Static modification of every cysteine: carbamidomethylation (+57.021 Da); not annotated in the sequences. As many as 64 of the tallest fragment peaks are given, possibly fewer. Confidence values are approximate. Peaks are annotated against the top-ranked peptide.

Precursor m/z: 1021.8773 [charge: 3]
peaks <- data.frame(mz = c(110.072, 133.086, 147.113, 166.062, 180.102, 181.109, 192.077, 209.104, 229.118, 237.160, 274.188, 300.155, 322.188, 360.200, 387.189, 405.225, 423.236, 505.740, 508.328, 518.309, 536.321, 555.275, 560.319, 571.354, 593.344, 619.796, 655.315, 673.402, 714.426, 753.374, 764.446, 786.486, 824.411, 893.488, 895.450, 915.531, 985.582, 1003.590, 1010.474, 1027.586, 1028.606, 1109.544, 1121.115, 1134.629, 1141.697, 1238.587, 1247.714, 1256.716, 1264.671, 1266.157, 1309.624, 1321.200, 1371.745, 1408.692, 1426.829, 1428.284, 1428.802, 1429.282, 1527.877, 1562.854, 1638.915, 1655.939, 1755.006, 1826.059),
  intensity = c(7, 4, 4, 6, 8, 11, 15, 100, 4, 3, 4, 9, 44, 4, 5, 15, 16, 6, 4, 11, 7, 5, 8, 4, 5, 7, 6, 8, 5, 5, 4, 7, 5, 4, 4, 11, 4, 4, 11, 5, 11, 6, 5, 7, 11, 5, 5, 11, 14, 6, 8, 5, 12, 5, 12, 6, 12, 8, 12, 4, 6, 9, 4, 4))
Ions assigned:
110.072: imm H
147.113: y(1)
181.109: a(2)
209.104: b(2)
229.118: internal VE
300.155: internal VEA
322.188: b(3)
387.189: y(3)-NH3
405.225: b(4)-H2O
423.236: b(4)
505.740: b(10)++
508.328: a(5)
518.309: b(5)-H2O
536.321: b(5)
555.275: b(11)++
560.319: y(4)
571.354: y(9)++
593.344: b(6)
619.796: b(12)++
655.315: b(13)++
673.402: y(5)
753.374: b(7)
764.446: y(13)++
786.486: y(6)
824.411: b(8)
895.450: b(9)
915.531: y(7)
1010.474: b(10)
1027.586: y(18)++
1028.606: y(8)
1109.544: b(11)
1141.697: y(9)
1238.587: b(12)
1256.716: y(10)
1264.671: y(23)++
1309.624: b(13)
1321.200: y(24)++
1408.692: b(14)
1426.829: y(12)
1527.877: y(13)
1638.915: y(14)-NH3
1655.939: y(14)
1755.006: y(15)
1826.059: y(16)
Candidate: AHITLGCAADVEAVQTGLDLLEILRQEK (99%)
Modifications: only the fixed ones | Calculated monoisotopic mass: 3062.6070 Da | Precursor error: +1.0 ppm | Share of listed intensity explained: 78% | Bonds covered: 23 of 27 | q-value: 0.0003 | Protein match: 2',3'-cyclic-nucleotide 3'-phosphodiesterase (CNP, P09543) | Location: 329-356 | Residues whose order the peaks leave open: A1-H2, G17-L18, R25-E27

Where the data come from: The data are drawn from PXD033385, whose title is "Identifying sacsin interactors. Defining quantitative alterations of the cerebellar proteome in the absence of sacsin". Organisms in this study: Homo sapiens and Mus musculus. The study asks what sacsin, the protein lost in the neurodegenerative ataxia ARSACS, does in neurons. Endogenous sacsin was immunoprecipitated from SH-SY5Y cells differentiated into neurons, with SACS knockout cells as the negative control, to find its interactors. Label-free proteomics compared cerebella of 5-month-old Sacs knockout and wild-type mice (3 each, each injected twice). Experimental condition: strain: SH-SY5Y; material: SH-SY5Y cells differentiated into neurons; genotype: wild type; treatment: anti-sacsin immunoprecipitation; extract: sacsin immunoprecipitation eluate; method: Q Exactive HF. Digestion protease: trypsin. Fragmentation | HCD.